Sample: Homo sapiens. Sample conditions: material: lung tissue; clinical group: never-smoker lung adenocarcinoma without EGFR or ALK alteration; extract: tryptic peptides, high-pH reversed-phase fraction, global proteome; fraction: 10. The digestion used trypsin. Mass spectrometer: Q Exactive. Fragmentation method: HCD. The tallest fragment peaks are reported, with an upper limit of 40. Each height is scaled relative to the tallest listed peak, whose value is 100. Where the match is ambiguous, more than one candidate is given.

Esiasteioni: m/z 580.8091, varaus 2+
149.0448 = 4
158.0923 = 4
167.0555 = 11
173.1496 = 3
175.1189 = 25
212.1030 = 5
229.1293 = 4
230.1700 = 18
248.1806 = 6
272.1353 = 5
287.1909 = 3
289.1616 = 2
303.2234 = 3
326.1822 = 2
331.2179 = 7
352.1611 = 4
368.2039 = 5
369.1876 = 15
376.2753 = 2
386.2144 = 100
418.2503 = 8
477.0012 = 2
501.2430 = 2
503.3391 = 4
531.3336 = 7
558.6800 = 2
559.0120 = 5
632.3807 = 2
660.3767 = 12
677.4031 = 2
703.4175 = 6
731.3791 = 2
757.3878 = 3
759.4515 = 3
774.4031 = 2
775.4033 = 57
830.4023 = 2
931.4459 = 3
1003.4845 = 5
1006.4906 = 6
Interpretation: (+229.16)-TSLEDPNR
P(correct): 99%
Formula: C45[13C]4H82N13[15N]O18; Calculated monoisotopic mass: 1159.6036 Da; Intensity explained: 79%; Bonds covered: 7 of 7; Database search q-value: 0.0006; Source protein: Phosphorylase b kinase regulatory subunit beta (PHKB, Q93100); Protein positions: 340-347; Taxon: Homo sapiens; Measured neutral mass: 1159.604 Da; Stretches of unproven order: none
Matched peaks: y1-NH3 158.0923; y1 175.1189; internal PN 212.1030; cleaved tag 230.1700; y2-NH3 272.1353; y2 289.1616; a1 303.2234; b1 331.2179; y3-H2O 368.2039; y3-NH3 369.1876; y3 386.2144; b2 418.2503; y4 501.2430; a3 503.3391; b3 531.3336; a4 632.3807; b4 660.3767; b5-H2O 757.3878; b5 775.4033; y7 830.4023